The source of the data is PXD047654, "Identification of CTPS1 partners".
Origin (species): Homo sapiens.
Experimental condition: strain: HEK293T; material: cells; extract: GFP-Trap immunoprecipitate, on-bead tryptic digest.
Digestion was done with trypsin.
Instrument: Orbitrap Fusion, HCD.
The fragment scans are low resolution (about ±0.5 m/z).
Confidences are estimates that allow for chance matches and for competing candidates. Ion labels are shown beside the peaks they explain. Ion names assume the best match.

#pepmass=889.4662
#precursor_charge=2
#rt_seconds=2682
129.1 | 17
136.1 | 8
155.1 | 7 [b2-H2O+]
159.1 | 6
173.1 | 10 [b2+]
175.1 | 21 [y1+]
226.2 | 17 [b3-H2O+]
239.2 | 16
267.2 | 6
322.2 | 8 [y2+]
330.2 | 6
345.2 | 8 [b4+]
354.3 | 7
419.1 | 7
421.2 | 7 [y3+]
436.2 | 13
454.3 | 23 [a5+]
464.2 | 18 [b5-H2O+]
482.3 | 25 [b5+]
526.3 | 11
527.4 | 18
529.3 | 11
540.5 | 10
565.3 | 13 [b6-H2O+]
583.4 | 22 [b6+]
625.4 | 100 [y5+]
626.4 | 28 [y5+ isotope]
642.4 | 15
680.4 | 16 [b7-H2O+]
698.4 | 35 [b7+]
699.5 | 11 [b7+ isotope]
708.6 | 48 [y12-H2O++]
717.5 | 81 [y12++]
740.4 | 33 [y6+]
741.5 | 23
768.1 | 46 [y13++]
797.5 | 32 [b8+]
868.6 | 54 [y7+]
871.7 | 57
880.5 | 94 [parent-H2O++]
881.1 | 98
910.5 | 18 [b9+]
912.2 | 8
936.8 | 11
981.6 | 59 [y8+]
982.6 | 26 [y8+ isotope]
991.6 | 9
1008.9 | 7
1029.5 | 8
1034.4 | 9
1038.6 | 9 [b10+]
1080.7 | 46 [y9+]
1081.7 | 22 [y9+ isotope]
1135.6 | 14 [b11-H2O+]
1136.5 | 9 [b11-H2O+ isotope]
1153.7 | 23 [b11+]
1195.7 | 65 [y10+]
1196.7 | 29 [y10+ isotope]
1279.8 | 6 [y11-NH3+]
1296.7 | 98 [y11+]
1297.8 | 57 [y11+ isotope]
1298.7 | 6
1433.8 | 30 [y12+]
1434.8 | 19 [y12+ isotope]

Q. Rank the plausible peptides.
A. ATATHTDVLKDGFVFR, 99%

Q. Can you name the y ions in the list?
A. y1, y2, y3, y5, y6, y7, y8, y9, y10, y11, y12 and y13.

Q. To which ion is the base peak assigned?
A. The peak at m/z 625.4 is the ion y5+, which here means the last 5 residues (GFVFR), charge 1+.